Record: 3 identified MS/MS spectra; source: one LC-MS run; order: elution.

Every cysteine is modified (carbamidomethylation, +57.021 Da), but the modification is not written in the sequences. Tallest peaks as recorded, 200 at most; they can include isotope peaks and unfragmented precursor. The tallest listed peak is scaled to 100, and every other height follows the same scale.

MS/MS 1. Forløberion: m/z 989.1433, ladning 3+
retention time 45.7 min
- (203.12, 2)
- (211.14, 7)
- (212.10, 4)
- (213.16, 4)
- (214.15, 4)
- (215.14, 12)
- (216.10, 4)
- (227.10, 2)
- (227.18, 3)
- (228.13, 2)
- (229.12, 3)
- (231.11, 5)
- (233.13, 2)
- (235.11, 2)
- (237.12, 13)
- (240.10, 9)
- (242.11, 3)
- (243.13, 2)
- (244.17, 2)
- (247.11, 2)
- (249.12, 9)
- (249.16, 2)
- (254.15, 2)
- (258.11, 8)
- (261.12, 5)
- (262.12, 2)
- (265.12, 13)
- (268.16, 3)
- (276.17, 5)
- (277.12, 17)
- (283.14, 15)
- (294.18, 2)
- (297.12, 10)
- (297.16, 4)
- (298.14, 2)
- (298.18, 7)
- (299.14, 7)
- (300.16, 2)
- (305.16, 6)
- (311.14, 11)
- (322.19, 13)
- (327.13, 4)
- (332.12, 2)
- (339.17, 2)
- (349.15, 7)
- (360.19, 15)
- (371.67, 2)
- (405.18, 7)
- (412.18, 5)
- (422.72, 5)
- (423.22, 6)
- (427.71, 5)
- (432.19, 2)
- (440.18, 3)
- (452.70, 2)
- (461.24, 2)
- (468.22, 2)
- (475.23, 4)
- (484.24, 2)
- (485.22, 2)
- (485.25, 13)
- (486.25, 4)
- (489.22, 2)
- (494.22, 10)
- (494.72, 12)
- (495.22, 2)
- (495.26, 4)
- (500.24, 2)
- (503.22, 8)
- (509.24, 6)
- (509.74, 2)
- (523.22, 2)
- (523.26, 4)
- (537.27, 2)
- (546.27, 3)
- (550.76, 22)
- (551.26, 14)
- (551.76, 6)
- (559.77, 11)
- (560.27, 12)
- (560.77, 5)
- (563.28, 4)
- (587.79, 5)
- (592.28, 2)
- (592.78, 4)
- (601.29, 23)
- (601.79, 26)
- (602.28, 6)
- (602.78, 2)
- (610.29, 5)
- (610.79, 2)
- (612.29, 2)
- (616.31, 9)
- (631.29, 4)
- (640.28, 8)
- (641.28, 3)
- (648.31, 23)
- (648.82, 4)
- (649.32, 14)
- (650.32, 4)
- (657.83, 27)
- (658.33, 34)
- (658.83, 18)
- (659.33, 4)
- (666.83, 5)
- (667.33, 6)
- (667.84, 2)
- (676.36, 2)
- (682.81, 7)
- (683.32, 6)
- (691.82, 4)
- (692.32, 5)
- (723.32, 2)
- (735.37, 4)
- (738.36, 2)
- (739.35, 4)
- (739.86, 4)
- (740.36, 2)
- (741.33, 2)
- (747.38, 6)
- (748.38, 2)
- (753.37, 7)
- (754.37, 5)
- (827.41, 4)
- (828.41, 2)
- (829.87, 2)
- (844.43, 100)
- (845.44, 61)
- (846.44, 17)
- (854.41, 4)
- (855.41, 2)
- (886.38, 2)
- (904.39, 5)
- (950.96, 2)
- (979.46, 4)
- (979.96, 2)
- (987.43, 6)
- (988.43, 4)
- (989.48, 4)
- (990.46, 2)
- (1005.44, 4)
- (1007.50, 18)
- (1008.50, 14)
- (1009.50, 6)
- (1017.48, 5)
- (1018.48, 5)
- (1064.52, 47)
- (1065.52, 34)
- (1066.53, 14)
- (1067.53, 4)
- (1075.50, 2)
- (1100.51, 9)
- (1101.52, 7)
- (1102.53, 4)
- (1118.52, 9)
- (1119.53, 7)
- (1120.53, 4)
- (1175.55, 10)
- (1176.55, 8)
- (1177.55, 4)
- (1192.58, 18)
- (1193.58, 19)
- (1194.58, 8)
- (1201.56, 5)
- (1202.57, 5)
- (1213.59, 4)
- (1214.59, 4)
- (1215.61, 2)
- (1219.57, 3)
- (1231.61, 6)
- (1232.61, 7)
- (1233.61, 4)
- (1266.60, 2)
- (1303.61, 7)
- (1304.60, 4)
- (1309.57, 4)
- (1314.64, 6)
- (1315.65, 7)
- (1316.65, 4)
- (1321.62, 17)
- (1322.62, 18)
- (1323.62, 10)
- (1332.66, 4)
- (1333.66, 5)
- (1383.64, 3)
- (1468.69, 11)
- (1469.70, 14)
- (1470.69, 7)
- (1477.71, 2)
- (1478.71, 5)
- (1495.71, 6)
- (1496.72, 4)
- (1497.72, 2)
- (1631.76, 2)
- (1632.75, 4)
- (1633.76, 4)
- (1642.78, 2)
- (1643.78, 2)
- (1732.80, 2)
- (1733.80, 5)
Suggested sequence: LPGSNFHTYTITYFEQGYPVYYFR at M+2
Probability correct: 99%
Theoretical neutral mass: 2962.3966 Da
Neutral mass: 2964.408 Da (M+2 peak)
Fragment assignments: 211.14 (b2+) | 215.14 (int(TI)) | 233.13 (int(YP-CO)) | 237.12 (int(TY-CO)) | 240.10 (int(EQ-H2O)) | 242.11 (int(PGS)) | 247.11 (int(TY-H2O)) | 249.12 (int(FE-CO)) | 258.11 (int(EQ)) | 261.12 (int(YP)) | 262.12 (int(NF)) | 265.12 (int(TY)) | 268.16 (b3+) | 277.12 (int(FE)) | 283.14 (int(YF-CO)) | 299.14 (int(YY-CO)) | 305.16 (y2-NH3+) | 311.14 (int(YF)) | 322.19 (y2+) | 327.13 (int(YY)) | 349.15 (int(SNF)) | 360.19 (int(YPV)) | 405.18 (int(FEQ)) | 412.18 (int(TYF)) | 422.72 (y6++) | 423.22 (y6++ 13C) | 427.71 (b8++) | 440.18 (int(YFE)) | 468.22 (y3-NH3+) | 485.25 (y3+) | 486.25 (y3+ 13C) | 500.24 (b9-H2O++) | 503.22 (int(HTYT)) | 509.24 (b9++) | 509.74 (b9++ 13C) | 523.26 (int(YPVY)) | 550.76 (b10-H2O++) | 551.26 (b10-H2O++ 13C) | 551.76 (b10-H2O++ 13C2) | 559.77 (b10++) | 560.27 (b10++ 13C) | 560.77 (b10++ 13C2) | 616.31 (b6+) | 631.29 (y4-NH3+) | 640.28 (int(PGSNFH)) | 641.28 (int(PGSNFH) 13C) | 648.31 (y4+) | 649.32 (y4+ 13C) | 650.32 (y4+ 13C2) | 657.83 (b12-H2O++) | 658.33 (b12-H2O++ 13C) | 658.83 (b12-H2O++ 13C2) | 659.33 (b12-H2O++ 13C3) | 666.83 (b12++) | 667.33 (b12++ 13C) | 667.84 (b12++ 13C2) | 739.35 (b13-H2O++) | 739.86 (b13-H2O++ 13C) | 740.36 (b13-H2O++ 13C2) | 747.38 (y5+) | 748.38 (y5+ 13C) | 753.37 (b7+) | 754.37 (b7+ 13C) | 827.41 (y6-NH3+) | 828.41 (y6-NH3+ 13C) | 844.43 (y6+) | 845.44 (y6+ 13C) | 846.44 (y6+ 13C2) | 854.41 (b8+) | 855.41 (b8+ 13C) | 1007.50 (y7+) | 1008.50 (y7+ 13C) | 1009.50 (y7+ 13C2) | 1017.48 (b9+) | 1018.48 (b9+ 13C) | 1064.52 (y8+) | 1065.52 (y8+ 13C) | 1066.53 (y8+ 13C2) | 1067.53 (y8+ 13C3) | 1100.51 (b10-H2O+) | 1101.52 (b10-H2O+ 13C) | 1102.53 (b10-H2O+ 13C2) | 1118.52 (b10+) | 1119.53 (b10+ 13C) | 1120.53 (b10+ 13C2) | 1175.55 (y9-NH3+) | 1176.55 (y9-NH3+ 13C) | 1177.55 (y9-NH3+ 13C2) | 1192.58 (y9+) | 1193.58 (y9+ 13C) | 1194.58 (y9+ 13C2) | 1213.59 (b11-H2O+) | 1214.59 (b11-H2O+ 13C) | 1215.61 (b11-H2O+ 13C2) | 1231.61 (b11+) | 1232.61 (b11+ 13C) | 1233.61 (b11+ 13C2) | 1303.61 (y10-H2O+) | 1314.64 (b12-H2O+) | 1315.65 (b12-H2O+ 13C) | 1316.65 (b12-H2O+ 13C2) | 1321.62 (y10+) | 1322.62 (y10+ 13C) | 1323.62 (y10+ 13C2) | 1332.66 (b12+) | 1333.66 (b12+ 13C) | 1468.69 (y11+) | 1469.70 (y11+ 13C) | 1470.69 (y11+ 13C2) | 1477.71 (b13-H2O+) | 1478.71 (b13-H2O+ 13C) | 1495.71 (b13+) | 1496.72 (b13+ 13C) | 1497.72 (b13+ 13C2) | 1631.76 (y12+) | 1632.75 (y12+ 13C) | 1633.76 (y12+ 13C2) | 1642.78 (b14+) | 1643.78 (b14+ 13C) | 1732.80 (y13+) | 1733.80 (y13+ 13C)

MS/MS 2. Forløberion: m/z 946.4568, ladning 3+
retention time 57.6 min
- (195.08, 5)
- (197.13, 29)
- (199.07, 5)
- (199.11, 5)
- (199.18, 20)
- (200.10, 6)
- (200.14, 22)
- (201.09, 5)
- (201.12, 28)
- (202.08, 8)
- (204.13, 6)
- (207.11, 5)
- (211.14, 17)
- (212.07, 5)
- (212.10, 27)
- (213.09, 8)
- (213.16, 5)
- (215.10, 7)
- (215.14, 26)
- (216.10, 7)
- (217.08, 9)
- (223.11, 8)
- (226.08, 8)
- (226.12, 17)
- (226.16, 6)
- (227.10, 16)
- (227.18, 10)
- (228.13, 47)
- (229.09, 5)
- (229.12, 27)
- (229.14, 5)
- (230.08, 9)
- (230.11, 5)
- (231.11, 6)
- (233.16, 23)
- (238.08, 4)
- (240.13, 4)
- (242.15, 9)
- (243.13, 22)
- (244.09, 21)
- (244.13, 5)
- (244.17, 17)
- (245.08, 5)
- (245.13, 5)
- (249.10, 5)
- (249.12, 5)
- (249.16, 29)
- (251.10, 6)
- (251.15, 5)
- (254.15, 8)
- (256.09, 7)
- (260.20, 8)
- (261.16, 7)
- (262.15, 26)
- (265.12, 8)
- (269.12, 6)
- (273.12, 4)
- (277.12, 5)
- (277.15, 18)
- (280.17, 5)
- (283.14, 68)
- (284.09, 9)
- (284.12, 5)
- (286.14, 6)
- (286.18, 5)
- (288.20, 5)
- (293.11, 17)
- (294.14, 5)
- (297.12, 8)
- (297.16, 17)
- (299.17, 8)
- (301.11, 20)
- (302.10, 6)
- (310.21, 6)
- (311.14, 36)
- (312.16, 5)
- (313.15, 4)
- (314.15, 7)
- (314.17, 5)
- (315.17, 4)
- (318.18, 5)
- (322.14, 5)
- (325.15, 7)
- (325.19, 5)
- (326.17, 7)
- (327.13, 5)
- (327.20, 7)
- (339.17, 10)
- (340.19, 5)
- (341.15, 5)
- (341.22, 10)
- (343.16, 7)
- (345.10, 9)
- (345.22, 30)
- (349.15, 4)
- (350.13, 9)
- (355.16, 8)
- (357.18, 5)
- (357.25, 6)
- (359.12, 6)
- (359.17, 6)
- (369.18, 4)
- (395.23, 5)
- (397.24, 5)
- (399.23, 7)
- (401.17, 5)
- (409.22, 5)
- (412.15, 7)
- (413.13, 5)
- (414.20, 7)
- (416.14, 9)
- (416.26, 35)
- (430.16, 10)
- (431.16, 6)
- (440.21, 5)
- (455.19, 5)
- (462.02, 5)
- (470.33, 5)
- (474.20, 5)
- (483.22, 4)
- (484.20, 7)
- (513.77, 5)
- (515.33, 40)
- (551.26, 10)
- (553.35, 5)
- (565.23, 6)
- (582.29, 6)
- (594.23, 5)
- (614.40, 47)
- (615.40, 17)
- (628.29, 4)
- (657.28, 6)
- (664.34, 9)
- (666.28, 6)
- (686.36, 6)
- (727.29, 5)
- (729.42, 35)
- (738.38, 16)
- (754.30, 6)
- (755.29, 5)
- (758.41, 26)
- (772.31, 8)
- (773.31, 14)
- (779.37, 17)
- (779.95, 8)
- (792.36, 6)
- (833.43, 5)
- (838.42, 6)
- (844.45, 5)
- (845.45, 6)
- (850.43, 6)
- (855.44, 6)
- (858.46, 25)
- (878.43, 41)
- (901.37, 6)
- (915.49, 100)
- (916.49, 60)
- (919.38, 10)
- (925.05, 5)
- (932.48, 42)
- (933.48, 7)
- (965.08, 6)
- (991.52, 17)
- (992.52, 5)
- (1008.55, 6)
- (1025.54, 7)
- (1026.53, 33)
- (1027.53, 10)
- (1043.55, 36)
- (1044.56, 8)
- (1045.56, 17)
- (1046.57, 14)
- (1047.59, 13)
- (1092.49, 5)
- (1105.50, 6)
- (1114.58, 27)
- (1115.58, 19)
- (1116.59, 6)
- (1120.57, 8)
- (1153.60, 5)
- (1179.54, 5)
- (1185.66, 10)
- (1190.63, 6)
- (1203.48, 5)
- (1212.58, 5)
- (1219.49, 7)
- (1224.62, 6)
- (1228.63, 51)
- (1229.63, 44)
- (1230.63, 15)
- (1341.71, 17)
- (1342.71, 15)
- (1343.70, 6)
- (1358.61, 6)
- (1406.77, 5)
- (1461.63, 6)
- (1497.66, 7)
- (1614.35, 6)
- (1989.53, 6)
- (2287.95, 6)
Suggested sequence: DAGN(deam)GENLFNGEYLINAQGEDVVAGIR at M+1
Probability correct: 85%
Theoretical neutral mass: 2835.3311 Da
Neutral mass: 2836.349 Da (M+1 peak)
Fragment assignments: 216.10 (a3+) | 226.08 (b3-H2O+) | 228.13 (int(VAG)) | 229.14 (int(VAG) 13C) | 230.08 (int(GN(deam)G)) | 242.15 (int(AGI)) | 244.09 (b3+) | 284.09 (int(N(deam)GE-H2O)) | 288.20 (y2+) | 299.17 (int(INA)) | 301.11 (int(GEN)) | 302.10 (int(N(deam)GE)) | 314.15 (int(NAQ)) | 314.17 (int(DVV)) | 327.20 (int(VVAG)) | 339.17 (int(ENL-H2O)) | 341.22 (int(LIN)) | 345.22 (y3+) | 350.13 (int(GEY)) | 357.18 (int(ENL)) | 359.12 (b4+) | 399.23 (y4-NH3+) | 401.17 (int(GEDV)) | 414.20 (int(GENL)) | 416.14 (b5+) | 416.26 (y4+) | 430.16 (int(QGED)) | 515.33 (y5+) | 614.40 (y6+) | 615.40 (y6+ 13C) | 729.42 (y7+) | 754.30 (b8-H2O+) | 772.31 (b8+) | 773.31 (b8+ 13C) | 858.46 (y8+) | 901.37 (b9-H2O+) | 915.49 (y9+) | 916.49 (y9+ 13C) | 919.38 (b9+) | 1025.54 (y10-H2O+) | 1026.53 (y10-NH3+) | 1027.53 (y10-NH3+ 13C) | 1043.55 (y10+) | 1044.56 (y10+ 13C) | 1114.58 (y11+) | 1115.58 (y11+ 13C) | 1116.59 (y11+ 13C2) | 1219.49 (b12+) | 1228.63 (y12+) | 1229.63 (y12+ 13C) | 1230.63 (y12+ 13C2) | 1341.71 (y13+) | 1342.71 (y13+ 13C)

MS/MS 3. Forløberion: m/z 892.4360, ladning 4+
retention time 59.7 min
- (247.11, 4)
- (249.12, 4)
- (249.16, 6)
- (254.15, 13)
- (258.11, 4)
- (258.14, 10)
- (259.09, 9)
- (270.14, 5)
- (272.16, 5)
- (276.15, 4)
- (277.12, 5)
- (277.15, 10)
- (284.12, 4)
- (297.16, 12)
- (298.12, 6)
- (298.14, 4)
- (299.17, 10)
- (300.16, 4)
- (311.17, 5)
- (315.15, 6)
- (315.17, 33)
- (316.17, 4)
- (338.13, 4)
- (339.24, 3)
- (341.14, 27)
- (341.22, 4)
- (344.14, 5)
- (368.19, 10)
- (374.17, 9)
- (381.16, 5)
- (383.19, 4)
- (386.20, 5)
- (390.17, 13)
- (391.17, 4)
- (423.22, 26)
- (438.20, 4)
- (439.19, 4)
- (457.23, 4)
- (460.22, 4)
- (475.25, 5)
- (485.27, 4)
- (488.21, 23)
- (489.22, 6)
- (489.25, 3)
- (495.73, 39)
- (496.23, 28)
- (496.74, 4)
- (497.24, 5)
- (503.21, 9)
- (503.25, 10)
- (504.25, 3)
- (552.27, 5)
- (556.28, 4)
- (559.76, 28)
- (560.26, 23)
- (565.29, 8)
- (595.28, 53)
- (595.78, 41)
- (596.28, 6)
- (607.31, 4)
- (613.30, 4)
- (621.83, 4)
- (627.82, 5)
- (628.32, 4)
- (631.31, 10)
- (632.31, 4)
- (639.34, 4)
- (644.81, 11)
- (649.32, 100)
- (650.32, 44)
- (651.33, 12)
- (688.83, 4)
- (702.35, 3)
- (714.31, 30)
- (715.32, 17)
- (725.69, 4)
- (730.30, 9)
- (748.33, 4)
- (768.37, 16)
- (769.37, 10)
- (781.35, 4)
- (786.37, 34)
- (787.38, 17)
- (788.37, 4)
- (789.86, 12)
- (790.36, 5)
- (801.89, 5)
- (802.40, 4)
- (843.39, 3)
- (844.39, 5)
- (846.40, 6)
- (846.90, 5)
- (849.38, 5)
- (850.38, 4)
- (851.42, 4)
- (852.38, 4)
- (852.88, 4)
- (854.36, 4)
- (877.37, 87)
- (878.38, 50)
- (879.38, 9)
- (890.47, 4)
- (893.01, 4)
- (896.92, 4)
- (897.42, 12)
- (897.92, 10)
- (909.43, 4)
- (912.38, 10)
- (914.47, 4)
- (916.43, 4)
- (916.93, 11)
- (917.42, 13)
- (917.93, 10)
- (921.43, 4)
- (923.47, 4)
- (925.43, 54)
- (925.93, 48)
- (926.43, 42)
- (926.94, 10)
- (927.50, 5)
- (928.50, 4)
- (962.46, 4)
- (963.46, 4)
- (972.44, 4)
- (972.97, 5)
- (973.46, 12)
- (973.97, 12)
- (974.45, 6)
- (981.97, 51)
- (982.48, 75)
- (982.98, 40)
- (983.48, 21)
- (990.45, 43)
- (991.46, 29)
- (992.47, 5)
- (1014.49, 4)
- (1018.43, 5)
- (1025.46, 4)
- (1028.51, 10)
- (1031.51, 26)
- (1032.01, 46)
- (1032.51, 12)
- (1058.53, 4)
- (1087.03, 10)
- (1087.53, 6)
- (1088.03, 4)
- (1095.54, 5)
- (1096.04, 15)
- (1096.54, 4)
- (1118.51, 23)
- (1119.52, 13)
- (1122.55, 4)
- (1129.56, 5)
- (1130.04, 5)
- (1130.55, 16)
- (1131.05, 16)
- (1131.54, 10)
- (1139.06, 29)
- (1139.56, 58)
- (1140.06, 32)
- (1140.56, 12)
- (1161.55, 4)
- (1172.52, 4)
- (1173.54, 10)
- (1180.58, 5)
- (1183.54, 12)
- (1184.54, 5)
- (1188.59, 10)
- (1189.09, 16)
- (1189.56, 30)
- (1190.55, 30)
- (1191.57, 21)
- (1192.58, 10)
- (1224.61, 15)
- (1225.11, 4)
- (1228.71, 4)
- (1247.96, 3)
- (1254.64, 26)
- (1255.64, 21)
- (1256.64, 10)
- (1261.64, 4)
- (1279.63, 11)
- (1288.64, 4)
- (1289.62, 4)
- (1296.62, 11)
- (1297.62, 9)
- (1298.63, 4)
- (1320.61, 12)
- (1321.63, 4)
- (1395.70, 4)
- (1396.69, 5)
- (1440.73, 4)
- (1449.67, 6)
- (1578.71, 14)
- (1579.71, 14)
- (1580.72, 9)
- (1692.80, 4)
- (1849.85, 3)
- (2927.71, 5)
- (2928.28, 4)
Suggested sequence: FPNEPEYIQAVSQVLGTIEEEYNKHPEFEK at M+2
Probability correct: 98%
Theoretical neutral mass: 3563.7096 Da
Neutral mass: 3565.715 Da (M+2 peak)
Fragment assignments: 249.12 (int(EF-CO)) | 249.16 (int(YI-CO)) | 254.15 (int(LGT-H2O)) | 258.14 (y2-H2O+) | 259.09 (int(EE)) | 272.16 (int(LGT)) | 276.15 (y2+) | 277.12 (int(EF)) | 277.15 (int(YI)) | 297.16 (int(VSQ-H2O)) | 299.17 (int(QAV)) | 315.17 (int(VSQ)) | 316.17 (int(VSQ) 13C) | 341.14 (int(PNE)) | 341.22 (int(QVL)) | 374.17 (int(PEF)) | 386.20 (int(QAVS)) | 390.17 (int(PEY)) | 391.17 (int(PEY) 13C) | 423.22 (y3+) | 438.20 (int(PNEP)) | 460.22 (a4+) | 488.21 (b4+) | 489.22 (b4+ 13C) | 503.21 (int(PEFE)) | 503.25 (int(PEYI)) | 504.25 (int(PEYI) 13C) | 552.27 (y4+) | 631.31 (y5-H2O+) | 632.31 (y5-H2O+ 13C) | 649.32 (y5+) | 650.32 (y5+ 13C) | 651.33 (y5+ 13C2) | 702.35 (int(PEYIQA)) | 714.31 (b6+) | 715.32 (b6+ 13C) | 730.30 (int(PNEPEY)) | 768.37 (y6-H2O+) | 769.37 (y6-H2O+ 13C) | 781.35 (y12-NH3++) | 786.37 (y6+) | 787.38 (y6+ 13C) | 789.86 (y12++) | 790.36 (y12++ 13C) | 846.40 (y13++) | 846.90 (y13++ 13C) | 849.38 (a7+) | 850.38 (a7+ 13C) | 877.37 (b7+) | 878.38 (b7+ 13C) | 879.38 (b7+ 13C2) | 896.92 (y14++) | 897.42 (y14++ 13C) | 897.92 (y14++ 13C2) | 914.47 (y7+) | 916.43 (y15-H2O++) | 916.93 (y15-NH3++) | 917.42 (y15-NH3++ 13C) | 917.93 (y15-NH3++ 13C2) | 925.43 (y15++) | 925.93 (y15++ 13C) | 926.43 (y15++ 13C2) | 926.94 (y15++ 13C3) | 962.46 (a8+) | 963.46 (a8+ 13C) | 972.44 (b8-H2O+) | 972.97 (y16-H2O++) | 973.46 (y16-NH3++) | 981.97 (y16++) | 982.48 (y16++ 13C) | 982.98 (y16++ 13C2) | 983.48 (y16++ 13C3) | 990.45 (b8+) | 991.46 (b8+ 13C) | 992.47 (b8+ 13C2) | 1028.51 (y8+) | 1031.51 (y17++) | 1032.01 (y17++ 13C) | 1032.51 (y17++ 13C2) | 1087.03 (y18-NH3++) | 1087.53 (y18-NH3++ 13C) | 1088.03 (y18-NH3++ 13C2) | 1095.54 (y18++) | 1096.04 (y18++ 13C) | 1096.54 (y18++ 13C2) | 1118.51 (b9+) | 1119.52 (b9+ 13C) | 1130.04 (y19-H2O++) | 1130.55 (y19-NH3++) | 1131.05 (y19-NH3++ 13C) | 1131.54 (y19-NH3++ 13C2) | 1139.06 (y19++) | 1139.56 (y19++ 13C) | 1140.06 (y19++ 13C2) | 1140.56 (y19++ 13C3) | 1161.55 (a10+) | 1172.52 (b10-NH3+) | 1188.59 (y20++) | 1189.09 (y20++ 13C) | 1189.56 (b10+) | 1190.55 (b10+ 13C) | 1191.57 (b10+ 13C2) | 1192.58 (b10+ 13C3) | 1279.63 (y22-NH3++) | 1320.61 (y10+) | 1449.67 (y11+) | 1578.71 (y12+) | 1579.71 (y12+ 13C) | 1580.72 (y12+ 13C2) | 1849.85 (y15+)

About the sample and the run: Protease used: trypsin. Which instrument and fragmentation? Q Exactive and HCD.